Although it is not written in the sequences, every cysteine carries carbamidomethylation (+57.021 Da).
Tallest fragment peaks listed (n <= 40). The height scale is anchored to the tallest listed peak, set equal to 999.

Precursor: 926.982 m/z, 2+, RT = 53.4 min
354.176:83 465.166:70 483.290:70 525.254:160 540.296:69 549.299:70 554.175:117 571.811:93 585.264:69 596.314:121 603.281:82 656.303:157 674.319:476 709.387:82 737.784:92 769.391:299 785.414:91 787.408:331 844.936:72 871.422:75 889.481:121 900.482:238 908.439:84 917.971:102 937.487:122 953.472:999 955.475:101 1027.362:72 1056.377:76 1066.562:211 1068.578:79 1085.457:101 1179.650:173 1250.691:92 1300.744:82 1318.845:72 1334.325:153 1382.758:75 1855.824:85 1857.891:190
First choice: AATIDMAIIPM[+15.9949]LAGSSFK
ID confidence: 0.90
Elemental formula: C82H137N19O25S2
Calculated monoisotopic mass: 1851.9474 Da
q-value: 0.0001
Neutral mass: 1851.949 Da
Labelled peaks: 585.264 is b6-H2O | 596.314 is y6 | 603.281 is b6 | 656.303 is b7-H2O | 674.319 is b7 | 709.387 is y7 | 769.391 is b8-H2O | 787.408 is b8 | 889.481 is y9-CH4SO | 900.482 is b9 | 917.971 is precursor-H2O^2 | 953.472 is y9 | 1066.562 is y10 | 1179.650 is y11 | 1250.691 is y12

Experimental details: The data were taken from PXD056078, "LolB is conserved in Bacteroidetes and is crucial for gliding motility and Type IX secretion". Source organism: Flavobacterium johnsoniae. The protease here was trypsin. Tandem mass spectra were obtained on timsTOF Pro.